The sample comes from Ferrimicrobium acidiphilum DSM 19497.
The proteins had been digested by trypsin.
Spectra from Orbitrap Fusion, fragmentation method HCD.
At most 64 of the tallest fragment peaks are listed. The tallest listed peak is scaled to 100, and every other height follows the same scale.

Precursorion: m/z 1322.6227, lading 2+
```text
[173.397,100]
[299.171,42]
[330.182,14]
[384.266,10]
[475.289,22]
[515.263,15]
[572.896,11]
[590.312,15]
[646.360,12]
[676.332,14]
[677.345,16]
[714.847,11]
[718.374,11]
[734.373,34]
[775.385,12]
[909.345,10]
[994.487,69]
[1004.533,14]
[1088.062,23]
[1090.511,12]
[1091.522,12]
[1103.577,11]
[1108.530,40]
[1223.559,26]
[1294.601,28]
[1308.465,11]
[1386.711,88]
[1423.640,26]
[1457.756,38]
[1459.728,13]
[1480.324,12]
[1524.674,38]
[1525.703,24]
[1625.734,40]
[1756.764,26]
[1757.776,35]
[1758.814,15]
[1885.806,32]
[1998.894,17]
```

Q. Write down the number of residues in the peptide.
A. The peptide is 25 residues long.

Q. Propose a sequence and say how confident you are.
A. IGQISFLEMTTEADNPYGSDGLASK, very strong

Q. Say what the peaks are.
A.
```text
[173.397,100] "unknown"
[299.171,42] "b3"
[330.182,14] "unknown"
[384.266,10] "unknown"
[475.289,22] "y5"
[515.263,15] "unknown"
[572.896,11] "unknown"
[590.312,15] "y6"
[646.360,12] "b6"
[676.332,14] "unknown"
[677.345,16] "y7"
[714.847,11] "unknown"
[718.374,11] "unknown"
[734.373,34] "y8"
[775.385,12] "unknown"
[909.345,10] "unknown"
[994.487,69] "y10"
[1004.533,14] "unknown"
[1088.062,23] "unknown"
[1090.511,12] "y11-H2O"
[1091.522,12] "y11-H2O 13C"
[1103.577,11] "unknown"
[1108.530,40] "y11"
[1223.559,26] "y12"
[1294.601,28] "y13"
[1308.465,11] "unknown"
[1386.711,88] "unknown"
[1423.640,26] "y14"
[1457.756,38] "unknown"
[1459.728,13] "unknown"
[1480.324,12] "unknown"
[1524.674,38] "y15"
[1525.703,24] "unknown"
[1625.734,40] "y16"
[1756.764,26] "y17"
[1757.776,35] "y17 13C"
[1758.814,15] "unknown"
[1885.806,32] "y18"
[1998.894,17] "y19"
```

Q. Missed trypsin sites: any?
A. Count: 0.

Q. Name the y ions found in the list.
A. y5, y6, y7, y8, y10, y11, y12, y13, y14, y15, y16, y17, y18 and y19.